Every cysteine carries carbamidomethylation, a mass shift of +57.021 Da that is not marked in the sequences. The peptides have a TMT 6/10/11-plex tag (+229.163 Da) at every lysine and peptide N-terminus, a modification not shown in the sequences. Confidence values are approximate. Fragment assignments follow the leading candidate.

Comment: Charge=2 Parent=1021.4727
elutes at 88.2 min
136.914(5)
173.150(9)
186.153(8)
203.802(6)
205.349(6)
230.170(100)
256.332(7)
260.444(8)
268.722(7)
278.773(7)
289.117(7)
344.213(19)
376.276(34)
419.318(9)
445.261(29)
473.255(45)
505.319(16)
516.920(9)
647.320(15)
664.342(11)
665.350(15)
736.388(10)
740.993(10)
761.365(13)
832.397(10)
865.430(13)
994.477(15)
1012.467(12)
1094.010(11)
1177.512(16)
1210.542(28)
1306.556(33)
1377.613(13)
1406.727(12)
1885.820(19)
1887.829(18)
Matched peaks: 230.170 whole tag, 289.117 internal SSN, 344.213 b1, 376.276 y1, 445.261 a2, 473.255 b2, 505.319 y2, 647.320 b4, 665.350 y3, 736.388 y4, 761.365 b5, 832.397 b6, 865.430 y5, 994.477 y6, 1012.467 p-H2O++, 1177.512 b9, 1210.542 y8, 1306.556 b10, 1377.613 b11
Interpretation: NESSNASEEEACEK (99%)
PTMs: only the fixed ones; Molecular formula: C75[13C]8H134N20[15N]2O35S; Precursor error: -0.2 ppm; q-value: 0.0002; From protein: Ran-binding protein 3 (RANBP3, Q9H6Z4); Residues: 238-251; Species: Homo sapiens; Measured neutral mass: 2040.931 Da; Order taken from the database: S7-E8

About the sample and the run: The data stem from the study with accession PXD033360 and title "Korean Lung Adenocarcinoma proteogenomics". The origin of the sample is Homo sapiens. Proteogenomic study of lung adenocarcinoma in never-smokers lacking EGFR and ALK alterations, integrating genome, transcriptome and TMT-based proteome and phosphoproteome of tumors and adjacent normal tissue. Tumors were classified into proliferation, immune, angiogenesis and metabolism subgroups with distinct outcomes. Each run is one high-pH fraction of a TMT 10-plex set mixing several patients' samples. Sample conditions: material: lung tissue; clinical group: never-smoker lung adenocarcinoma without EGFR or ALK alteration; extract: tryptic peptides, high-pH reversed-phase fraction, global proteome; fraction: 21. Proteins were digested with trypsin. Instrument = Q Exactive; fragmentation = HCD.